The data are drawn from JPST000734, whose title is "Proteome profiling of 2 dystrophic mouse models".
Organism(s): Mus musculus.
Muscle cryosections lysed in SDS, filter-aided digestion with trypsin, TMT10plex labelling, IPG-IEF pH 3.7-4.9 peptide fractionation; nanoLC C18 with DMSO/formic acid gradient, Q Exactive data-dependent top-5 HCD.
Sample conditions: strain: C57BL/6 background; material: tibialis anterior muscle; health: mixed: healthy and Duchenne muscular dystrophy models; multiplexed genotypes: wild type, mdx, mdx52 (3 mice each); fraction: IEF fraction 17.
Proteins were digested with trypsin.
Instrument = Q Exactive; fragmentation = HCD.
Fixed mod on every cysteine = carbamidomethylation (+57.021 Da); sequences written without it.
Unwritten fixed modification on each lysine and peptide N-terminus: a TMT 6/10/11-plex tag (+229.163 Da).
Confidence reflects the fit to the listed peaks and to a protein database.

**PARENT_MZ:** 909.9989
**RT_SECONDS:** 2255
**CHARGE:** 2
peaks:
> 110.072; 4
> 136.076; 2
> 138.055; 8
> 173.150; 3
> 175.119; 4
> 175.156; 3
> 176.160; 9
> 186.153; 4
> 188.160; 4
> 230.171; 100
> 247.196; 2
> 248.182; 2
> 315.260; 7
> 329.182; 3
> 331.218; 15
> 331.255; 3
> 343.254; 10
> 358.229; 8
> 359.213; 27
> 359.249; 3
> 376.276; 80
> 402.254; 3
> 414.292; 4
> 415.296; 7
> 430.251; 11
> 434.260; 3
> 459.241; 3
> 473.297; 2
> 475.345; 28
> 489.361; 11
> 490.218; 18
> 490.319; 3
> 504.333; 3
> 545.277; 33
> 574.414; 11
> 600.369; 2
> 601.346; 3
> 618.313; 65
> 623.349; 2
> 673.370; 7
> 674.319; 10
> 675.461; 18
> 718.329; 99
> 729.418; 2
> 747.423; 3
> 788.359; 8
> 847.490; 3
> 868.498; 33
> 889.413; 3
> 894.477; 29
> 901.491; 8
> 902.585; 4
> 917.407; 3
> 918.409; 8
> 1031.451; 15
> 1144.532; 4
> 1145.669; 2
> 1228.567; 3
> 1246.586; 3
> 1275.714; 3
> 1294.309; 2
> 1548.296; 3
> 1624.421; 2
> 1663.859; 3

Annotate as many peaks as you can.
y1: 376.276
y2: 475.345
y3: 574.414
y4: 675.461
y6: 902.585
y8: 1145.669
b1: 359.213
b2: 430.251
b3: 545.277
b4: 674.319
b5: 788.359
b6: 917.407
b7: 1031.451
b8: 1144.532
y1-NH3: 359.249
a1: 331.218
a2: 402.254
a6: 889.413
p-NH3^2+: 901.491
internal NIT: 329.182
intact tag: 230.171

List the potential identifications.
EADENENITVVK
Estimated confidence: firm

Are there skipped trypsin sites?
It has none.

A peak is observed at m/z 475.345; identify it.
m/z: 475.345 | Ion: y2 | Description: the last 2 residues (VK), charge 1+

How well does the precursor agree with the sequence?
The calculated m/z comes out at 909.9961, for an error of +3.1 ppm.